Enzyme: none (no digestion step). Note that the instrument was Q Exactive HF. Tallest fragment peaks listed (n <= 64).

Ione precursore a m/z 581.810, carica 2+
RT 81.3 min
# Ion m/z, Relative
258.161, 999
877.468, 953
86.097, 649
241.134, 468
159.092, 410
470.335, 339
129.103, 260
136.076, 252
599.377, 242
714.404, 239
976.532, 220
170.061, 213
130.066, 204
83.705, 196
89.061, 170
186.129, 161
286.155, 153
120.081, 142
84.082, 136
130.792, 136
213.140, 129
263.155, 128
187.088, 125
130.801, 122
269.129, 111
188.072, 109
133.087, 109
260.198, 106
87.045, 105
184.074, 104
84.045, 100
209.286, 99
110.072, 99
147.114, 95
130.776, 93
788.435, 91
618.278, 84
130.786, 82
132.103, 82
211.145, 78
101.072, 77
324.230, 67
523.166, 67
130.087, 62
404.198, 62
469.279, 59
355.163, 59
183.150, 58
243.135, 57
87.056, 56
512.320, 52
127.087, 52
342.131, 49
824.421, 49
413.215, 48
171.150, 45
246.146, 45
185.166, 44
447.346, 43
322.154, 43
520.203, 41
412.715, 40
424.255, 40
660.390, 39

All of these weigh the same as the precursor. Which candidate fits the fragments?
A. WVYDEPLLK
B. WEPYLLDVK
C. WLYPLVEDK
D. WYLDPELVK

A, sequence WVYDEPLLK. The number of matched b and y ions is 8 for A, 3 for B, 2 for C and 2 for D.

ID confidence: 99%
Fragment ions: 147.114 (y1), 260.198 (y2), 470.335 (y4), 599.377 (y5), 714.404 (y6), 877.468 (y7), 976.532 (y8), 286.155 (b2), 129.103 (y1-18), 130.087 (y1-17), 258.161 (a2), 183.150 (PL-28 internal), 211.145 (PL internal), 324.230 (PLL internal), 342.131 (DEP internal), 84.045 (immonium E-18), 84.082 (immonium K-17), 86.097 (immonium L/I), 136.076 (immonium Y), 159.092 (immonium W)